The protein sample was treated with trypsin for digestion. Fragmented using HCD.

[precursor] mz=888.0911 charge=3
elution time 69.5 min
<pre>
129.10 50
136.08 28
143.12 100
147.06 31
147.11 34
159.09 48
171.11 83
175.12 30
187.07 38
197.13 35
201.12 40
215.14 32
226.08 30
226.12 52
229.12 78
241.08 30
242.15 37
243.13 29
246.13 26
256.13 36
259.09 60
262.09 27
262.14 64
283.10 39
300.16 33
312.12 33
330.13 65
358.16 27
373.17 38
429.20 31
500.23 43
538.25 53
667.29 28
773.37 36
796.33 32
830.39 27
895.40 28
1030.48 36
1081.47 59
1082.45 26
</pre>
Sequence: AVEEAIQWLEGNQLGEVEEFEDK
Estimated probability: 99%
Chemical formula: C117H176N28O43
Mass error: +2.6 ppm
Explained intensity: 72%
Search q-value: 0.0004
Peaks accounted for: y1-H2O at 129.10, a2 at 143.12, y1 at 147.11, immonium W at 159.09, b2 at 171.11, internal EG at 187.07, internal VE-CO at 201.12, internal LE-CO at 215.14, internal VE at 229.12, internal EE-H2O at 241.08, internal IQ at 242.15, internal LE at 243.13, internal EE at 259.09, y2 at 262.14, b3 at 300.16, internal EEA-H2O at 312.12, internal EEA at 330.13, internal VEE at 358.16, y3-H2O at 373.17, b4 at 429.20, b5 at 500.23, y4 at 538.25, y5 at 667.29, y6 at 796.33, y7 at 895.40, y9 at 1081.47